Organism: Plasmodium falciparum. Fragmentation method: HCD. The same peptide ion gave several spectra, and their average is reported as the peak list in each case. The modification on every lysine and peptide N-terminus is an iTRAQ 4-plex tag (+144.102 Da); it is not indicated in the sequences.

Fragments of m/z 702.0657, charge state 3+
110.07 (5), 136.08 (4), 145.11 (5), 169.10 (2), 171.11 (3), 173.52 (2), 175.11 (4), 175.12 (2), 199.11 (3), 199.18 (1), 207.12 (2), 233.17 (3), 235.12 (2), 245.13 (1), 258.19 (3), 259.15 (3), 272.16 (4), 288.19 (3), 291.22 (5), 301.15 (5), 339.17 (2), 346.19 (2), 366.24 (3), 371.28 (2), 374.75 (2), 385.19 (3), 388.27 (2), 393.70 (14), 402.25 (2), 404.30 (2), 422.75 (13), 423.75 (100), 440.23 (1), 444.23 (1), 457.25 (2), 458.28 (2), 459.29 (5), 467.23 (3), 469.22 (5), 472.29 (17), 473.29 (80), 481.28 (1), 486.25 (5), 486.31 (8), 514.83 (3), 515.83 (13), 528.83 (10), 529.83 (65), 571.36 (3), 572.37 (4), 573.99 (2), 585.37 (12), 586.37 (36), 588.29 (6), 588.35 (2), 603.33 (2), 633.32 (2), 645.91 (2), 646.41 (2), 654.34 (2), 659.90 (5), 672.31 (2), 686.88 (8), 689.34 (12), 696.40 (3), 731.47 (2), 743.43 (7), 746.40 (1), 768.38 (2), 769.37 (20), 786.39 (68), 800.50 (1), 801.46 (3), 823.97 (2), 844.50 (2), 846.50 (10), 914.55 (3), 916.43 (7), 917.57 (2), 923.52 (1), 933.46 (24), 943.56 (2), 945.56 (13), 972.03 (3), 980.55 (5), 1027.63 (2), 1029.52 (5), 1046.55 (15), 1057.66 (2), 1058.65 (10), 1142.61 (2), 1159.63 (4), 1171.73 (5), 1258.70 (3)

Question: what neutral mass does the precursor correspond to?
Neutral mass = 3 × (m/z − 1.00728) = 2103.175 Da.

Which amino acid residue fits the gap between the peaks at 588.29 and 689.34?
The residue matching the gap of 101.05 is threonine (T), residue mass 101.05.

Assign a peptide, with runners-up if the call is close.
1. NSIKDVILFPTMRPAN	very strong, 99%

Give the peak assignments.
y3+ 301.15
y4+ 457.25
y5+ 588.29
y6+ 689.34
y7+ 786.39
y7++ 393.70
y8+ 933.46
y8++ 467.23
y9+ 1046.55
y10+ 1159.63
y11+ 1258.70
y15++ 923.52
b1+ 259.15
b2+ 346.19
b4+ 731.47
b4++ 366.24
b5+ 846.50
b5++ 423.75
b6+ 945.56
b6++ 473.29
b7+ 1058.65
b7++ 529.83
b8+ 1171.73
b8++ 586.37
b9++ 659.90
y4-NH3+ 440.23
y6-NH3+ 672.31
y7-H2O+ 768.38
y7-NH3+ 769.37
y7-NH3++ 385.19
y8-NH3+ 916.43
y9-NH3+ 1029.52
y10-NH3+ 1142.61
a6+ 917.57
prec-NH3+++ 696.40
internal-PA 169.10
internal-PT-CO 171.11
internal-PT 199.11
internal-FP 245.13
internal-PTMR 486.25
internal-SIKD 588.35
internal-PTMRPA 654.34
intact tag 145.11

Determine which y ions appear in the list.
y3, y4, y5, y6, y7, y8, y9, y10, y11 and y15.

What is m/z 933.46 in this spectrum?
The peak at m/z 933.46 is the ion y8+, which here means the last 8 residues (FPTMRPAN), charge 1+.

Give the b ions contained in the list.
b1, b2, b4, b5, b6, b7, b8 and b9.